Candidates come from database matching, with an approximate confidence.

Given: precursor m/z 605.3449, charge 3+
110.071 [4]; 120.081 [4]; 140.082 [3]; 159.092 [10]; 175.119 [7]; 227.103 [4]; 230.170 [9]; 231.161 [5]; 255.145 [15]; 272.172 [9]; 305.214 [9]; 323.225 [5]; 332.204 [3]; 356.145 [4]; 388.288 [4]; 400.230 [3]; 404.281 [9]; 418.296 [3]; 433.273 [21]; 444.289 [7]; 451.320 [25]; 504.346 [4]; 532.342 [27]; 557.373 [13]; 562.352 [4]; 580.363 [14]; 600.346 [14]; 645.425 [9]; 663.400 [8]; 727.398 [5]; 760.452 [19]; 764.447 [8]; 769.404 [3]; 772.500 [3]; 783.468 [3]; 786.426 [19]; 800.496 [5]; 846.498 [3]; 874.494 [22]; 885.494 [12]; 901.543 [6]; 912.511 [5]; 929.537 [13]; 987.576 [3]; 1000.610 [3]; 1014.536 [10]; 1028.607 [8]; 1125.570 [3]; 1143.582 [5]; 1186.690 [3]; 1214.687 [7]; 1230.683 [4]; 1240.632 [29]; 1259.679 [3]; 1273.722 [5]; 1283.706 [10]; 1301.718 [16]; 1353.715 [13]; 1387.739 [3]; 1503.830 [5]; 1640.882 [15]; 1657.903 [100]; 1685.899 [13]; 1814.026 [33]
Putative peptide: (tmtpro)-RLPEEVWSIQPR, 99%
Error: -2.3 ppm; Cleavages seen: 11 of 11; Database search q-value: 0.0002; Observed mass: 1813.013 Da
Identified fragments:
159.092 immonium W
175.119 y1
231.161 b1²⁺
255.145 y2-NH3
272.172 y2
305.214 intact tag
356.145 int. PEE
400.230 y3
557.373 b2-NH3
600.346 y5
769.404 y6-NH3
772.500 a4
783.468 b4-NH3
786.426 y6
800.496 b4
885.494 y7
901.543 a5
912.511 b5-NH3
929.537 b5
1000.610 a6
1014.536 y8
1028.607 b6
1125.570 y9-H2O
1143.582 y9
1186.690 a7
1214.687 b7
1240.632 y10
1273.722 a8
1283.706 b8-H2O
1301.718 b8
1353.715 y11
1814.026 precursor

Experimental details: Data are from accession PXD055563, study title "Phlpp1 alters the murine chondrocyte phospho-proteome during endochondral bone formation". organism=Mus musculus. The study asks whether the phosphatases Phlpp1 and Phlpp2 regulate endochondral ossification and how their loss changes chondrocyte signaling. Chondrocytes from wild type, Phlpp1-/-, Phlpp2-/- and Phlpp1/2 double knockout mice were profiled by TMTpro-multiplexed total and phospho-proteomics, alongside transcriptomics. Conditions of this sample: material: chondrocytes; extract: total protein (unenriched); fraction: 07. The peptides come from proteins digested with trypsin. Instrument for these spectra: Orbitrap Fusion Lumos.